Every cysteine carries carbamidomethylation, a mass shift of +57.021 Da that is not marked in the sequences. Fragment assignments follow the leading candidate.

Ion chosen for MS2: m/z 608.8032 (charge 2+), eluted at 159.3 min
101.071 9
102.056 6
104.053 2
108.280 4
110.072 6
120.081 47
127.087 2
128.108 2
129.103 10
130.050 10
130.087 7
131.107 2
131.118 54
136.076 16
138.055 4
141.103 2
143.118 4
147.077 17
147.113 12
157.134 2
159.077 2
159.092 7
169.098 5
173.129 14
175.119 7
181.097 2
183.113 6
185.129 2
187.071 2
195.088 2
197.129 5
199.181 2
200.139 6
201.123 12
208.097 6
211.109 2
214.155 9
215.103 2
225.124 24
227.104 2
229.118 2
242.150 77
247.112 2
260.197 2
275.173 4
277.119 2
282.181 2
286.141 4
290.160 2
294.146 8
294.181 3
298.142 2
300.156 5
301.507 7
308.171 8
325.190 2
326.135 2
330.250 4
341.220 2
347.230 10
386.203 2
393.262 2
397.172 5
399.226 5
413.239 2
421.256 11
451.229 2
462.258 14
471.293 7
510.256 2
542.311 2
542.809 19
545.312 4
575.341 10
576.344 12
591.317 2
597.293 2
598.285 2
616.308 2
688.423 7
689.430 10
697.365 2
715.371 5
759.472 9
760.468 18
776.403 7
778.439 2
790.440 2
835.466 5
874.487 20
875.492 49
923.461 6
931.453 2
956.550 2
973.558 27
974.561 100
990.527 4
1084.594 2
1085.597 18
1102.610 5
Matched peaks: 147.08 y1 +Q | 294.15 y2 +F | 195.09 b2 +HG | 308.17 b3 +L | 421.26 b4 +I | 776.40 b7 +PEE | 923.46 b8 +F | 130.05 y1-NH3 | 277.12 y2-NH3 | 290.16 b3-H2O | 393.26 a4 | 101.07 immonium Q | 102.06 immonium E | 110.07 immonium H | 120.08 immonium F
Putative peptide: HGLIPEEFFQ (toss-up)
Neutral mass: 1215.592 Da

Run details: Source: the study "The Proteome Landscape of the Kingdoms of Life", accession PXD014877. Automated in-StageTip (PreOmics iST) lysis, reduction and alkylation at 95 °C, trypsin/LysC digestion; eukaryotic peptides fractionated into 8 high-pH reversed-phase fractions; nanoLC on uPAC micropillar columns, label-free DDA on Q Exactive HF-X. Sample conditions: organism: Gallus gallus; fraction: high-pH fraction 7. Proteins were digested with trypsin. Fragmented using HCD.